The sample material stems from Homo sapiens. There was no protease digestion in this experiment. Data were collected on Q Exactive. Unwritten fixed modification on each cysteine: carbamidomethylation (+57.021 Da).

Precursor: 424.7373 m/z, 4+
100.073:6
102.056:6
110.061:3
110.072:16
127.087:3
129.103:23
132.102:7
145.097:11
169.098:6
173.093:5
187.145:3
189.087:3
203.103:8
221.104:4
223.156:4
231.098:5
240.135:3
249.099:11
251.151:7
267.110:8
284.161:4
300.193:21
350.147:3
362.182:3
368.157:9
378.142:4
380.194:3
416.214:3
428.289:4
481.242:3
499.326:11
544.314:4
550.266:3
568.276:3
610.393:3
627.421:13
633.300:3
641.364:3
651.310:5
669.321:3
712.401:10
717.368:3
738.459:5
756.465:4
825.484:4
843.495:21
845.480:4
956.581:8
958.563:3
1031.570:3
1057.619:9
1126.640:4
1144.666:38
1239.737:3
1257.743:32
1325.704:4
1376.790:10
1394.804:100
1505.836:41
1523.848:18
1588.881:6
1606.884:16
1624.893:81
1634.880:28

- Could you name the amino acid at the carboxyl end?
  L/I, that is, leucine or isoleucine.

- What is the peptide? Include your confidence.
  ATEHLSTLSEKAKPAL
Estimated confidence: very high, 99%

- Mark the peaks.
  immonium E 102.056
immonium H 110.072
y1 132.102
a2 145.097
int PA 169.098
b2 173.093
int ST 189.087
int TE-CO 203.103
int HL-CO 223.156
int TE 231.098
int EH-H2O 249.099
int HL 251.151
int EH 267.110
y3 300.193
int TEH-H2O 350.147
int EHL-H2O 362.182
int TEH 368.157
int EHL 380.194
int SEKA 416.214
y4 428.289
int TEHL 481.242
y5 499.326
y6-NH3 610.393
y6 627.421
y7-H2O 738.459
y7 756.465
y8-H2O 825.484
y8 843.495
y9 956.581
y10 1057.619
y11-H2O 1126.640
y11 1144.666
y12-H2O 1239.737
y12 1257.743
y13-H2O 1376.790
y13 1394.804
y14-H2O 1505.836
y14 1523.848
y15-H2O 1606.884
y15 1624.893

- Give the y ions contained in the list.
  y1, y3, y4, y5, y6, y7, y8, y9, y10, y11, y12, y13, y14 and y15.

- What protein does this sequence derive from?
  Apolipoprotein A-I (APOA1, P02647), residues 220 to 235.

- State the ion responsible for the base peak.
  m/z 1394.804 is identified as y13, representing the last 13 residues (HLSTLSEKAKPAL), charge 1+.